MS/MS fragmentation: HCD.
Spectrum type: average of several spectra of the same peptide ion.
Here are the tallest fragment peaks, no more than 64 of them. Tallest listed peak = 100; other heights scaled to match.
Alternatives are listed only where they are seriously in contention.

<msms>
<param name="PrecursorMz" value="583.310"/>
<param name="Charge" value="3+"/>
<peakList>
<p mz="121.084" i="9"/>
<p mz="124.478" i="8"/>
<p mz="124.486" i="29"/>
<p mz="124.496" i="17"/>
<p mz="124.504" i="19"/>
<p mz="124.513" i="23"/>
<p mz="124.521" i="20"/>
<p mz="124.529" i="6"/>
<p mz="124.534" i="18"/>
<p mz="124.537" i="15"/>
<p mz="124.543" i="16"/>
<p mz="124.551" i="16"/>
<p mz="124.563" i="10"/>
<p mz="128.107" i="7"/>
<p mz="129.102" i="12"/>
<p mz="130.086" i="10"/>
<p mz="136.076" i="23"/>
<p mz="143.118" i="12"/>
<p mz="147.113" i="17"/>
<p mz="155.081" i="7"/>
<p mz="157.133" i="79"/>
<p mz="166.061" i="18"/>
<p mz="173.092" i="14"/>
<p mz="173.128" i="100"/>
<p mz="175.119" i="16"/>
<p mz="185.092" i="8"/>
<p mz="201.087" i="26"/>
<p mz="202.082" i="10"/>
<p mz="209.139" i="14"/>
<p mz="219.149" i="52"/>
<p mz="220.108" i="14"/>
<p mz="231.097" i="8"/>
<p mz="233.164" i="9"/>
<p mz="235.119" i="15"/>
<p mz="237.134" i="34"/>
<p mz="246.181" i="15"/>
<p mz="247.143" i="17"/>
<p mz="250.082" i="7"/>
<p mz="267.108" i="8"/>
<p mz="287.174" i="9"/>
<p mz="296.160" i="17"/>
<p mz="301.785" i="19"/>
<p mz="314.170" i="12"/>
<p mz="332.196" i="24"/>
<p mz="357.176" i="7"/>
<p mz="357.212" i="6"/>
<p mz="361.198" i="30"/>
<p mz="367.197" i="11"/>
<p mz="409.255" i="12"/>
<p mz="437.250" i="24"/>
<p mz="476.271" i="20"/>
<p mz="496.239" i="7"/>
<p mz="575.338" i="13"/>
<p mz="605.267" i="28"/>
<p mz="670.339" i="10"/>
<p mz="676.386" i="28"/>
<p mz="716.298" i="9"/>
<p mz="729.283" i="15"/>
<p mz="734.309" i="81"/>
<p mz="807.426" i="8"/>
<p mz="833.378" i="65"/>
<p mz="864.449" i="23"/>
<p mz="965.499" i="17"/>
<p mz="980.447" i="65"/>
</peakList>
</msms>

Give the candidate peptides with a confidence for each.
EALAEVGITGMTVTEVK
Confidence: confident

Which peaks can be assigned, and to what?
y1-H2O 129.102
y1-NH3 130.086
y1 147.113
a2 173.092
b2 201.087
y2 246.181
b3-H2O 296.160
b3 314.170
y3-H2O 357.212
b4-H2O 367.197
y4 476.271
b5-H2O 496.239
y5 575.338
b7 670.339
y6 676.386
y7 807.426
y8 864.449
y9 965.499

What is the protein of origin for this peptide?
Nitrogen regulatory protein P-II 1 (glnB, P0A9Z1), residues 18 to 34.

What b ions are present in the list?
b2, b3 and b7.

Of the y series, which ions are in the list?
y1, y2, y4, y5, y6, y7, y8 and y9.